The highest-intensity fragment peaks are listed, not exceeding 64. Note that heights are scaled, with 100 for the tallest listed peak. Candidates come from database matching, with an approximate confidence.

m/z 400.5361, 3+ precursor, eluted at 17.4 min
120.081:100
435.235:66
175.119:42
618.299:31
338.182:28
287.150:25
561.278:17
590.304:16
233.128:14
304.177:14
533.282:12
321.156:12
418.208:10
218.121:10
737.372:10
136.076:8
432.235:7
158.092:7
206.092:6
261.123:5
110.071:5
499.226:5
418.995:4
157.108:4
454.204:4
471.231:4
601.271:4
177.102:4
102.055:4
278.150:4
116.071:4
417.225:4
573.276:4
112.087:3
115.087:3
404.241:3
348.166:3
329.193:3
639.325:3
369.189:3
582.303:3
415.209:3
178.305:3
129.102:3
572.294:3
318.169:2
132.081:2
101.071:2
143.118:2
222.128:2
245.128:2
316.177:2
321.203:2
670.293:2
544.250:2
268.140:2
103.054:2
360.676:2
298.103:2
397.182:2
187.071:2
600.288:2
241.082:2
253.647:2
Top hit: FRQEGFPYR - near certain
Modifications: none
Chemical formula: C56H78N16O14
Monoisotopic mass: 1198.5883 Da
Error: -1.6 ppm
Intensity explained: 83%
Neutral mass: 1198.586 Da
Annotated peaks: 120.08: Imm-F, 435.24: y3+, 175.12: y1+, 618.30: b5+, 338.18: y2+, 287.15: b2-NH3+, 561.28: b4+, 590.30: a5+, 233.13: int PY-CO, 304.18: b2+, 533.28: a4+, 321.16: y2-NH3+, 418.21: y3-NH3+, 218.12: y3++, 136.08: Imm-Y, 432.24: b3+, 158.09: y1-NH3+, 261.12: int PY, 157.11: y1-H2O+, 471.23: int RQEG, 601.27: b5-NH3+, 102.06: Imm-E, 417.23: y3-H2O+, 112.09: Imm-R-NH3, 404.24: a3+, 639.33: y5+, 582.30: y4+, 415.21: b3-NH3+, 101.07: Imm-Q, 245.13: int FP, 544.25: b4-NH3+, 187.07: int EG, 600.29: b5-H2O+

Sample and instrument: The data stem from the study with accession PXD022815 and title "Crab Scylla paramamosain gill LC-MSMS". Taxon: Scylla paramamosain. Digest: trypsin. Fragmentation was carried out by HCD, with Orbitrap Fusion Lumos as the instrument.